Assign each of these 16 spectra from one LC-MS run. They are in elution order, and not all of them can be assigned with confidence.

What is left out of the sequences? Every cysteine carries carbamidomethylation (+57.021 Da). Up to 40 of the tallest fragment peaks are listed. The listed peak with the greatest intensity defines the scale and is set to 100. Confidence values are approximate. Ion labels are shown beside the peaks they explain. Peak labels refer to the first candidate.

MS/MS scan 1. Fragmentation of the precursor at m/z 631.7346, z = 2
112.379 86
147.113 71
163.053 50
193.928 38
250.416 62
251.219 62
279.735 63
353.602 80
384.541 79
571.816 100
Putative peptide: none found

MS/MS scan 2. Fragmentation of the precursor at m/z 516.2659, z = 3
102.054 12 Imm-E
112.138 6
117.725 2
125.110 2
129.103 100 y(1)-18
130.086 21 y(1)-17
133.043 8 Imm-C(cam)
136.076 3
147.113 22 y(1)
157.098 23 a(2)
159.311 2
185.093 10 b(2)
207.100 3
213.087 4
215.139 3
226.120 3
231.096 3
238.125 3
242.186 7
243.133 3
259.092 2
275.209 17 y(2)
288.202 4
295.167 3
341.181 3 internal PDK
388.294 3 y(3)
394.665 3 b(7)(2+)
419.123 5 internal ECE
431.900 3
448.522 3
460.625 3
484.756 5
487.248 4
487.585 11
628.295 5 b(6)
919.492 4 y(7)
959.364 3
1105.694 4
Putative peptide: SPDKAECEEILKK (good, 95%)

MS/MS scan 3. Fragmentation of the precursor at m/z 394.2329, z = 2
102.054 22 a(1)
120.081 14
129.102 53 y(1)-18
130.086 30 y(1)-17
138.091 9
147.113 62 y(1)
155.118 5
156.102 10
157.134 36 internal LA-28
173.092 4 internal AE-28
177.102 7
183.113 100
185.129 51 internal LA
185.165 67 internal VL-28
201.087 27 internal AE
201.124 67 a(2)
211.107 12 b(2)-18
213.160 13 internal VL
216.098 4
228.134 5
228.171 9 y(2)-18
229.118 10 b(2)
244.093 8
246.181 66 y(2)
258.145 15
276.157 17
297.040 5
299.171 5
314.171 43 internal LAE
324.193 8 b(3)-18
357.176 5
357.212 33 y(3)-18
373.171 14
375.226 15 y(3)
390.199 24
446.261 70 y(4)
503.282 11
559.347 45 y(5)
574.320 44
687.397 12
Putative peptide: EVLAEVK (good, 90%)

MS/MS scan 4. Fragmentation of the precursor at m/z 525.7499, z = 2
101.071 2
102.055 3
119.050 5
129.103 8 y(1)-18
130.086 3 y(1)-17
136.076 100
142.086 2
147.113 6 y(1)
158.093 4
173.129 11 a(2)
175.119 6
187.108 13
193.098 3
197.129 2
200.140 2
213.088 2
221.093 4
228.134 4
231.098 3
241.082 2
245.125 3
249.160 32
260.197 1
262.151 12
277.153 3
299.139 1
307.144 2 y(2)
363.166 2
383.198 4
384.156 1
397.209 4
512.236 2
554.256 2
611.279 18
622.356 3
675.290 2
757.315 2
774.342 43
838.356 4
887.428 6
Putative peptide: TVNLSNDCK (tentative, 40%) / TESEVNQSR as its M+1 isotope (speculative, 10%)
More than one peptide fits the precursor and some of the fragments.

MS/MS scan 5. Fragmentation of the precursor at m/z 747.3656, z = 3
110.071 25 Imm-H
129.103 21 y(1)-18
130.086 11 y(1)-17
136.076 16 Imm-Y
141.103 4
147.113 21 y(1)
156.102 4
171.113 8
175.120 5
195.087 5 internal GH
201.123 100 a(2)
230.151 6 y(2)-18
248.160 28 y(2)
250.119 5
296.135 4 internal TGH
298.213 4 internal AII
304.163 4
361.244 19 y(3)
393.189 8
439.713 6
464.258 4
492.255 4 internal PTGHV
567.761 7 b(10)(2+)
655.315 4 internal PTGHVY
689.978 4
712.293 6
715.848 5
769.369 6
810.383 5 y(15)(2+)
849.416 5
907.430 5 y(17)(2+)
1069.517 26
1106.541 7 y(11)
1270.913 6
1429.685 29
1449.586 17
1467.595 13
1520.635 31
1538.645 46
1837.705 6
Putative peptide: DIPTGHVYNHGGNMDSAIITK (good, 90%)

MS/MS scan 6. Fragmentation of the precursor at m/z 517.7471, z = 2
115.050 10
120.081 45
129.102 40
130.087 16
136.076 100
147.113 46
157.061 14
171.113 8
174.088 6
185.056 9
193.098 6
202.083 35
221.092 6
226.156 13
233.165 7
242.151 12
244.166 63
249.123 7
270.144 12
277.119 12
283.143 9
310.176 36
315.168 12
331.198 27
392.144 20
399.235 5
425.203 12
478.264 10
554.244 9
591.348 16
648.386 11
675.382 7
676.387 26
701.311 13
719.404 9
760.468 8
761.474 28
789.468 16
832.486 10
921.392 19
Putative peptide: no confident match

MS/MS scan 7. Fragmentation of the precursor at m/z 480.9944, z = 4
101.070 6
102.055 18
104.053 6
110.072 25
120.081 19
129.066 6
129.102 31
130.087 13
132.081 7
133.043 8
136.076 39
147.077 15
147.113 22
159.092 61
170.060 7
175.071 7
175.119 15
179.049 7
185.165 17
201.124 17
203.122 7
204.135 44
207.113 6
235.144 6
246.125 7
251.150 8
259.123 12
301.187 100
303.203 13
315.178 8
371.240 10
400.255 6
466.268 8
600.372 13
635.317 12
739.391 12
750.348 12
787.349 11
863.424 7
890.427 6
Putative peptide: unassigned

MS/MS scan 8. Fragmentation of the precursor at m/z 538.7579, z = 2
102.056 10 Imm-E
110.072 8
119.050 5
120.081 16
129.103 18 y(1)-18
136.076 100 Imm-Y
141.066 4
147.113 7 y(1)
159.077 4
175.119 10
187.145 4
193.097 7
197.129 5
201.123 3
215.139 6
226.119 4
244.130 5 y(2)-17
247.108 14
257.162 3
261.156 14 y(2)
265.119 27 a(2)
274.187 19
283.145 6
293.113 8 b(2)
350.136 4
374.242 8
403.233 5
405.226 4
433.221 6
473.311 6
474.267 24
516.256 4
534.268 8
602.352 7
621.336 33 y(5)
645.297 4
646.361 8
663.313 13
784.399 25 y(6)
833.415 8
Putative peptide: YEYMKTNK (tentative, 60%)

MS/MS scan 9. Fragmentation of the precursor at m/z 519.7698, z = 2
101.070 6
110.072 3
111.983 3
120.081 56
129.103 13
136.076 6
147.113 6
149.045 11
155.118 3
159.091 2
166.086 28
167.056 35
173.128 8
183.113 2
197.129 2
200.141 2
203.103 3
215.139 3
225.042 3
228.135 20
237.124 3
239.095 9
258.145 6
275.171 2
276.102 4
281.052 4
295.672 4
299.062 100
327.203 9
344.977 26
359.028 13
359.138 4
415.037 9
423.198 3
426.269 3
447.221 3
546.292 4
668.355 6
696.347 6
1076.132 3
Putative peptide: no peptide assigned

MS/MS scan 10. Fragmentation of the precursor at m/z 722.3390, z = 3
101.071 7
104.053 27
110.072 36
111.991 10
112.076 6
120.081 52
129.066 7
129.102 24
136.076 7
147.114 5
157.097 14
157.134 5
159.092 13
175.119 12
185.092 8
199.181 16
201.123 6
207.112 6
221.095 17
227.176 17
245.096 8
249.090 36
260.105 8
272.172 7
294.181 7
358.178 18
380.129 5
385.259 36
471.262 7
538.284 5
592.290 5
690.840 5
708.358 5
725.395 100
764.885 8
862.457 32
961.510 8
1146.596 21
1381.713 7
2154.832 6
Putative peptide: unidentified

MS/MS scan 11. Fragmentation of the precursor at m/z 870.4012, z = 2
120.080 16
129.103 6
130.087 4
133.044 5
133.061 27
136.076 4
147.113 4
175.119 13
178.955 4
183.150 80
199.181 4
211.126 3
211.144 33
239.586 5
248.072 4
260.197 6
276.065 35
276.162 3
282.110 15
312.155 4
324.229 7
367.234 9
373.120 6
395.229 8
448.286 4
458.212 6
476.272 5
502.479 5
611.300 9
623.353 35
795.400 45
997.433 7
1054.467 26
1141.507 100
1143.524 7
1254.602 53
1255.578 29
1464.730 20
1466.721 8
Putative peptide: not identified

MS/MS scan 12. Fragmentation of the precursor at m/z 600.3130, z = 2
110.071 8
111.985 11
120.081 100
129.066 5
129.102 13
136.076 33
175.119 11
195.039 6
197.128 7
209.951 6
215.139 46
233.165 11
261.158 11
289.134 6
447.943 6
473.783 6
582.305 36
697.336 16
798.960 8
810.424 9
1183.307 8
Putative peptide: unknown

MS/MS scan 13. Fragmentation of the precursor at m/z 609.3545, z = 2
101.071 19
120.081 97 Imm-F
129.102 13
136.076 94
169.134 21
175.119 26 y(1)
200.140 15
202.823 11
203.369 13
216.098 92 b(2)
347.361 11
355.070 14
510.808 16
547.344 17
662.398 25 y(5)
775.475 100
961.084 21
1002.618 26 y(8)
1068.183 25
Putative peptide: TNNILNLLFR (good, 85%)

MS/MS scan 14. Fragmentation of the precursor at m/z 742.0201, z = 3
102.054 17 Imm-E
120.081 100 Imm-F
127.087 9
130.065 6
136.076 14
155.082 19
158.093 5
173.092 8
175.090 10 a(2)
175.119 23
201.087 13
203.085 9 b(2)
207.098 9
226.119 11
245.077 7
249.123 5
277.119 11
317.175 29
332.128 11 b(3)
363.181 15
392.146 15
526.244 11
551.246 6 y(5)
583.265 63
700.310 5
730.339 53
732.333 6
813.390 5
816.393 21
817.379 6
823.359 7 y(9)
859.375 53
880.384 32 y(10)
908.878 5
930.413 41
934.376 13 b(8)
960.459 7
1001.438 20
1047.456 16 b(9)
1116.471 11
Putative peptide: MAEFGPDWIIALGGGSAM(ox)DAAK (good, 90%)

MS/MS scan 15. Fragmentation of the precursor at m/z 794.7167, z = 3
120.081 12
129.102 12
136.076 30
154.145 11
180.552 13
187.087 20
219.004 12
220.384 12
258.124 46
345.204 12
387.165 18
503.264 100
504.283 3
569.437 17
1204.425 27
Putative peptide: no peptide assigned

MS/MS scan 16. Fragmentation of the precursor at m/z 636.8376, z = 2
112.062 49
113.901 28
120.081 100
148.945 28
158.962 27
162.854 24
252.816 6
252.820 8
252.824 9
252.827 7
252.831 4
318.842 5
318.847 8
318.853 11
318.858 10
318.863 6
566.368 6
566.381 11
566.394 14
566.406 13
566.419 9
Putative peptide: unassigned

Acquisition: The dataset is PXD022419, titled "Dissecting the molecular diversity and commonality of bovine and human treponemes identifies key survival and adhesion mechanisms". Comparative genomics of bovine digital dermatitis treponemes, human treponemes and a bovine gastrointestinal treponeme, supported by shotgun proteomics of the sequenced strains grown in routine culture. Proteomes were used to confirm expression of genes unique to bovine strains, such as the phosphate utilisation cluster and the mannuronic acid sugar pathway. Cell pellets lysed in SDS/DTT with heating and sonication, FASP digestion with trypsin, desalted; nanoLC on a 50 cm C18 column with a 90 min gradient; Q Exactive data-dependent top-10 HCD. Conditions of this sample: organism: Treponema pedis; material: cell pellet. For digestion, trypsin was used. MS used: Q Exactive.